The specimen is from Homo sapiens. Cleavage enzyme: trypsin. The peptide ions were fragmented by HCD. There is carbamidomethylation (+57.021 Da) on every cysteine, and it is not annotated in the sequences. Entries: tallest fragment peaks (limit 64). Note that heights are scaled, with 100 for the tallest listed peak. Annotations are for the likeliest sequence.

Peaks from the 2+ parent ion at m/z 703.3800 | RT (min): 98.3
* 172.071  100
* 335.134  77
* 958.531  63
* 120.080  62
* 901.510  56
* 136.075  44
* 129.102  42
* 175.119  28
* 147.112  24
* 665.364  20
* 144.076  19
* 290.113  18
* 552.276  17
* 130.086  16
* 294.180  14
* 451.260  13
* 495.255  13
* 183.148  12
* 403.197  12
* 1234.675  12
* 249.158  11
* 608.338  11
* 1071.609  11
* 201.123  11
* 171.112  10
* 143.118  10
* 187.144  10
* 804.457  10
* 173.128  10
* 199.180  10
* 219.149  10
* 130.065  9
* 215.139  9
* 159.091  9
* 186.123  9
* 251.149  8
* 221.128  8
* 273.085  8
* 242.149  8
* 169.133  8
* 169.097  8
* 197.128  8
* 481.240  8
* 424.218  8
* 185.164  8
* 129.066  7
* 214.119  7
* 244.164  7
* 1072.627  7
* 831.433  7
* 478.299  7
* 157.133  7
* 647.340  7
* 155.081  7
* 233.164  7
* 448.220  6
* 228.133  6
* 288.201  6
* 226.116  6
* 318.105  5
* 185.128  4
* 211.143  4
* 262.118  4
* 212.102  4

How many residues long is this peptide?
Length: 13 residues.

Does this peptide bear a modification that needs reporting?
Yes, report carbamylation on the N-terminus.

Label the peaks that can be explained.
147.112 = y1 | 294.180 = y2 | 478.299 = y4 | 804.457 = y8 | 901.510 = y9 | 451.260 = y9++ | 958.531 = y10 | 1071.609 = y11 | 1234.675 = y12 | 172.071 = b1 | 335.134 = b2 | 448.220 = b3 | 129.102 = y1-H2O | 130.086 = y1-NH3 | 318.105 = b2-NH3 | 144.076 = a1 | 143.118 = int. IG-CO | 155.081 = int. GP | 157.133 = int. AI-CO | 171.112 = int. IG | 185.128 = int. AI | 214.119 = int. AAA | 424.218 = int. PPSAA | 495.255 = int. PPSAAA | 120.080 = F immonium | 136.075 = Y immonium

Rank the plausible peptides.
[Carbamyl]-QYIGPPSAAAIFK
Confidence in the match: 90%

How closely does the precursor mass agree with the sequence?
The calculated m/z is 703.3774, so the error is +3.8 ppm.

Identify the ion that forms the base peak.
The ion at m/z 172.071 is b1, corresponding to the first residue (Q), charge 1+.

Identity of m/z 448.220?
The m/z 448.220 peak is b3, meaning the first 3 residues (QYI), charge 1+.